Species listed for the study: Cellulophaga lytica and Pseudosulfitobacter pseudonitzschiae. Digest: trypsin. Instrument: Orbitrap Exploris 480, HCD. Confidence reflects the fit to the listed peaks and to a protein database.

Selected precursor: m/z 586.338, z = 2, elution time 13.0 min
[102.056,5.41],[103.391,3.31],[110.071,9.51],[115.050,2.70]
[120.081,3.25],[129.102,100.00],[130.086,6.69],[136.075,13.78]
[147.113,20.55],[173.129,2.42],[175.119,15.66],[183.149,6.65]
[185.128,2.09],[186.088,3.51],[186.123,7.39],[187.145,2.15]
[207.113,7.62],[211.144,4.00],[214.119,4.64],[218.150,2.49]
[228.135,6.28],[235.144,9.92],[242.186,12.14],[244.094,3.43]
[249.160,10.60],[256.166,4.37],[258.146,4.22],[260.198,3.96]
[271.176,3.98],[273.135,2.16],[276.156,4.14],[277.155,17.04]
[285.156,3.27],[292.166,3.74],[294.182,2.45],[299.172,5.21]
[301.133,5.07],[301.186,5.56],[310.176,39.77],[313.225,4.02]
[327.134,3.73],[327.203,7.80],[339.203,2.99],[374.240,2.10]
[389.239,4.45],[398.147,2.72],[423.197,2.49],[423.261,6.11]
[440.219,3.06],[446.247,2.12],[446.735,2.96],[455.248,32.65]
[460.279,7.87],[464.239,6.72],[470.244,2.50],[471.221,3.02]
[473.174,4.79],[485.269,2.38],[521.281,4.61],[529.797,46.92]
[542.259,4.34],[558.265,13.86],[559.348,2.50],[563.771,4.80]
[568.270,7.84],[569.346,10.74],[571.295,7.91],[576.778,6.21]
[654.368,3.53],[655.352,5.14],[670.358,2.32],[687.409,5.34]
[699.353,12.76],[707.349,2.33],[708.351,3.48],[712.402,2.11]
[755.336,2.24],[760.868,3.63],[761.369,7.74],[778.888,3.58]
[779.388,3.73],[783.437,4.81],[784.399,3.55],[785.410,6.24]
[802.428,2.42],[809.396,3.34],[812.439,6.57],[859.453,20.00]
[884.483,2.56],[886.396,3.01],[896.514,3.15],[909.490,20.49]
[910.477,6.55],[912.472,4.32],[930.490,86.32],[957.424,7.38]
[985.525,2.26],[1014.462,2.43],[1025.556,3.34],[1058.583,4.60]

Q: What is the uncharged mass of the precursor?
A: 1170.661 Da, calculated as (m/z − 1.00728) × 2.

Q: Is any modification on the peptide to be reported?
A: None to report.

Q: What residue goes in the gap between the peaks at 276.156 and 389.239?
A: It works out to 113.083, which fits leucine or isoleucine (L/I) (residue mass 113.084).

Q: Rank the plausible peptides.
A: IKAGDQVALEK
ID confidence: very strong

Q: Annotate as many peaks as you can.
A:
m/z 102.056: Imm-E
m/z 129.102: y1-H2O
m/z 130.086: y1-NH3
m/z 147.113: y1
m/z 242.186: b2
m/z 244.094: AGD internal
m/z 258.146: y2-H2O
m/z 271.176: y5-H2O++
m/z 276.156: y2
m/z 299.172: QVA internal
m/z 313.225: b3
m/z 389.239: y3
m/z 460.279: y4
m/z 485.269: b5
m/z 521.281: y10-NH3++
m/z 529.797: y10++
m/z 559.348: y5
m/z 687.409: y6
m/z 712.402: b7
m/z 783.437: b8
m/z 785.410: y7-NH3
m/z 802.428: y7
m/z 859.453: y8
m/z 896.514: b9
m/z 912.472: y9-H2O
m/z 930.490: y9
m/z 1025.556: b10
m/z 1058.583: y10

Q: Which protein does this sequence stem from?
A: RNA polymerase, sigma 70 subunit, RpoD subfamily (Celly_0659, F0RB92, Cellulophaga lytica), residues 43 to 53.

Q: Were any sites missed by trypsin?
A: It contains 1, located after K2.